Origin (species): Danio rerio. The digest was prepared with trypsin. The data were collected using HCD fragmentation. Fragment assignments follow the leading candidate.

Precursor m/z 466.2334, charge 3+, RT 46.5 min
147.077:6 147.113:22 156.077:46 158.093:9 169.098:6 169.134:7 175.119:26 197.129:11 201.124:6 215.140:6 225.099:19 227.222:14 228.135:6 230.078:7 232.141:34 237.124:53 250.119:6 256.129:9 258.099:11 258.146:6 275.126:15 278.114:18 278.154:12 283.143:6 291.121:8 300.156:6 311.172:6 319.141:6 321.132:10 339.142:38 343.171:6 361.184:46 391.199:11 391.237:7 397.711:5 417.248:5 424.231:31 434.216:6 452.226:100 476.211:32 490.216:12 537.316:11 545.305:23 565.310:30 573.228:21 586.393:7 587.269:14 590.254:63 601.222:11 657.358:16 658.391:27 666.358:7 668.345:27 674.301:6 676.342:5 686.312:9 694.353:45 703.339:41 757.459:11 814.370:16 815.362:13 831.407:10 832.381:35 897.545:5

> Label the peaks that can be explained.
175.119 y(1), 232.141 y(2), 361.184 y(3), 476.211 y(4), 590.254 y(5), 703.339 y(6), 832.381 y(7), 225.099 b(2), 339.142 b(3), 452.226 b(4), 565.310 b(5), 694.353 b(6), 158.093 y(1)-NH3, 343.171 y(3)-H2O, 573.228 y(5)-NH3, 686.312 y(6)-NH3, 814.370 y(7)-H2O, 815.362 y(7)-NH3, 321.132 b(3)-H2O, 434.216 b(4)-H2O, 676.342 b(6)-H2O, 424.231 a(4), 537.316 a(5), 666.358 a(6), 228.135 int. NL, 230.078 int. ND

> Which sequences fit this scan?
HSNLLELNDEGR
Match confidence: very high

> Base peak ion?
The peak at m/z 452.226 is b(4): the first 4 residues (HSNL), charge 1+.